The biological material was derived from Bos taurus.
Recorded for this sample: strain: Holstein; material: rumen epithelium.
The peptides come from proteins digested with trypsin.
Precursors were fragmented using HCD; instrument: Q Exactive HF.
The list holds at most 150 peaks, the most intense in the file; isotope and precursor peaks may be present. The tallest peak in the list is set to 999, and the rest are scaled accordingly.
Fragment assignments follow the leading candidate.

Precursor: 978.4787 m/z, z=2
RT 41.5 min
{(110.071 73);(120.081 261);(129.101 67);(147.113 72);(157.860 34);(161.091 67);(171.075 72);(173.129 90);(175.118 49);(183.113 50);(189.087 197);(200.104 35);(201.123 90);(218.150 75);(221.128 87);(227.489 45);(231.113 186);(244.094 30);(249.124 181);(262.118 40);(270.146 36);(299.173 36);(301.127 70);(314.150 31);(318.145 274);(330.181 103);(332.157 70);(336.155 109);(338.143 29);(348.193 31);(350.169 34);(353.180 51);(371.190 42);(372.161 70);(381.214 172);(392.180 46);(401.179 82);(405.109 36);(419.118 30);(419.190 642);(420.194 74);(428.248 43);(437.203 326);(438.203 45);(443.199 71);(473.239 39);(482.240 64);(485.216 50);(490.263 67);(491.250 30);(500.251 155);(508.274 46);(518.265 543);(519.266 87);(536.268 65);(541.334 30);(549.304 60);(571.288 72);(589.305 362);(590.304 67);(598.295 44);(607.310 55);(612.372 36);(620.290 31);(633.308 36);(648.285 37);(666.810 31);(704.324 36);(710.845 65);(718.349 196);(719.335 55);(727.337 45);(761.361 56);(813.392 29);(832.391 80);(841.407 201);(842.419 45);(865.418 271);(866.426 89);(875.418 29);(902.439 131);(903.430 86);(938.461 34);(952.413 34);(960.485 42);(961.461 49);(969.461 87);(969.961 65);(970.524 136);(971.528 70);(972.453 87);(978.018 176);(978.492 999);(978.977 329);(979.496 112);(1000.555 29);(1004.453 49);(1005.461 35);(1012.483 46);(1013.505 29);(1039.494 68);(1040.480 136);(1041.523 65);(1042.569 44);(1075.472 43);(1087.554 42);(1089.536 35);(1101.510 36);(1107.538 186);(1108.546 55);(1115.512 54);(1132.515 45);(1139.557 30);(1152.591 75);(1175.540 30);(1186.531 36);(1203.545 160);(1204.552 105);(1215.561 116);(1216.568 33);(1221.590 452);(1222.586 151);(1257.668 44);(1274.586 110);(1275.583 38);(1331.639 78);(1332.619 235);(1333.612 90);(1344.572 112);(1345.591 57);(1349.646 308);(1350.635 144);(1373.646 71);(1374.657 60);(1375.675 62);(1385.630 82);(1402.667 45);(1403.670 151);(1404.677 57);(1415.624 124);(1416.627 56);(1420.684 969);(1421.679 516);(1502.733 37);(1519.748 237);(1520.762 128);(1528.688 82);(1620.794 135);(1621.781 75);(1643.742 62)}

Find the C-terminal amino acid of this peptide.
Lysine [K].

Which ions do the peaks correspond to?
147.113 -> y1; 218.150 -> y2; 381.214 -> y3; 518.265 -> y4; 589.305 -> y5; 718.349 -> y6; 865.418 -> y7; 1107.538 -> y9; 1221.590 -> y10; 1349.646 -> y11; 1420.684 -> y12; 710.845 -> y12^2; 1519.748 -> y13; 1620.794 -> y14; 189.087 -> b2; 336.155 -> b3; 437.203 -> b4; 536.268 -> b5; 607.310 -> b6; 129.101 -> y1-H2O; 201.123 -> y2-NH3; 960.485 -> y8-H2O; 1089.536 -> y9-H2O; 1331.639 -> y11-H2O; 1332.619 -> y11-NH3; 666.810 -> y11-NH3^2; 1402.667 -> y12-H2O; 1403.670 -> y12-NH3; 1502.733 -> y13-NH3; 171.075 -> b2-H2O; 318.145 -> b3-H2O; 419.190 -> b4-H2O; 832.391 -> b8-NH3; 161.091 -> a2; 508.274 -> a5; 969.461 -> prec-H2O^2; 200.104 -> int(AQ); 221.128 -> int(TF-CO); 231.113 -> int(TF-H2O); 244.094 -> int(NE); 249.124 -> int(TF); 299.173 -> int(VAQ); 301.127 -> int(HY); 330.181 -> int(FTV-H2O); 332.157 -> int(TFT-H2O); 338.143 -> int(EAH); 348.193 -> int(FTV); 350.169 -> int(TFT); 485.216 -> int(FEAH); 110.071 -> imm. H; 120.081 -> imm. F; 420.194 -> b4-H2O M+1; 438.203 -> b4 M+1; 519.266 -> y4 M+1; 590.304 -> y5 M+1; 866.426 -> y7 M+1; 969.961 -> prec-H2O^2 M+1; 1108.546 -> y9 M+1; 1222.586 -> y10 M+1; 1333.612 -> y11-NH3 M+1; 1404.677 -> y12-NH3 M+1; 1421.679 -> y12 M+1; 1520.762 -> y13 M+1

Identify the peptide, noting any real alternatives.
1. STFTVAQNELFEAHYAK 0.99

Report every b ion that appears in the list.
b2, b3, b4, b5 and b6.